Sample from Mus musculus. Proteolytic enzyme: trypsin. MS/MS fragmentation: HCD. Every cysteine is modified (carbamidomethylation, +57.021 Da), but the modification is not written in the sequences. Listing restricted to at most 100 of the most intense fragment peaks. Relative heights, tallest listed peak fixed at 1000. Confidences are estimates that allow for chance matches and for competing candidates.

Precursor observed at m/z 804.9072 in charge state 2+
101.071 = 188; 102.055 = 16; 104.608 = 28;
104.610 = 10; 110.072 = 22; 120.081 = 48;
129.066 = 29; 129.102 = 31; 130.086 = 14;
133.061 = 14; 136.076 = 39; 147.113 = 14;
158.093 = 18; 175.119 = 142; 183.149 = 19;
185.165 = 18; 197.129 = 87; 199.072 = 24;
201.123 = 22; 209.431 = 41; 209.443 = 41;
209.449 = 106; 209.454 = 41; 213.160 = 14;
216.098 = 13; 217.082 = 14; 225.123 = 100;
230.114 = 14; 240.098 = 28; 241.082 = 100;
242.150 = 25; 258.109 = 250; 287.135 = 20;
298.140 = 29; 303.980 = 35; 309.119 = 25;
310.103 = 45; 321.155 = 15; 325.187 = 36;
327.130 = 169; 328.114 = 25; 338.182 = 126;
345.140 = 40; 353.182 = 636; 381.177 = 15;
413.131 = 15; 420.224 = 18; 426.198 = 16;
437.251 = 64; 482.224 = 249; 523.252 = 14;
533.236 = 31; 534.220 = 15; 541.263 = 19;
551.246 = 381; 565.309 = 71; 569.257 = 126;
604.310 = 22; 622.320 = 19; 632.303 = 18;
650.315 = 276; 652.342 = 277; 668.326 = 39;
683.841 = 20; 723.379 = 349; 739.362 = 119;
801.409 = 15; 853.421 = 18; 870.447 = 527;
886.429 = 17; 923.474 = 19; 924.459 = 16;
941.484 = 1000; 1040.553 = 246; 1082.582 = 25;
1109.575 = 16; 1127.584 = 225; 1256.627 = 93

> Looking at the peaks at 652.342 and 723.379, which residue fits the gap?
The residue matching the gap of 71.037 is alanine (A), residue mass 71.037.

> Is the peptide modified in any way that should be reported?
Yes, the peptide has cyclisation to pyroglutamate on the N-terminus.

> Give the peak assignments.
175.119 [y1]; 338.182 [y2]; 437.251 [y3]; 565.309 [y4]; 652.342 [y5]; 723.379 [y6]; 870.447 [y7]; 941.484 [y8]; 1040.553 [y9]; 1127.584 [y10]; 1256.627 [y11]; 225.123 [b2]; 353.182 [b3]; 482.224 [b4]; 569.257 [b5]; 668.326 [b6]; 739.362 [b7]; 886.429 [b8]; 158.093 [y1-NH3]; 321.155 [y2-NH3]; 420.224 [y3-NH3]; 853.421 [y7-NH3]; 923.474 [y8-H2O]; 924.459 [y8-NH3]; 1109.575 [y10-H2O]; 683.841 [y12-H2O^2]; 551.246 [b5-H2O]; 650.315 [b6-H2O]; 197.129 [a2]; 325.187 [a3]; 541.263 [a5]; 199.072 [ES-H2O internal]; 216.098 [SQ internal]; 217.082 [ES internal]; 230.114 [QE-CO internal]; 240.098 [QE-H2O internal]; 242.150 [IQ internal]; 258.109 [QE internal]; 287.135 [ASQ internal]; 327.130 [QES-H2O internal]; 345.140 [QES internal]; 101.071 [immonium Q]; 102.055 [immonium E]; 120.081 [immonium F]; 136.076 [immonium Y]

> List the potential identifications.
(pyro)-QIQESVAFASQVYR (very high)

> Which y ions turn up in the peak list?
y1, y2, y3, y4, y5, y6, y7, y8, y9, y10 and y11.

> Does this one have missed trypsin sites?
No, none.

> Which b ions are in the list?
b2, b3, b4, b5, b6, b7 and b8.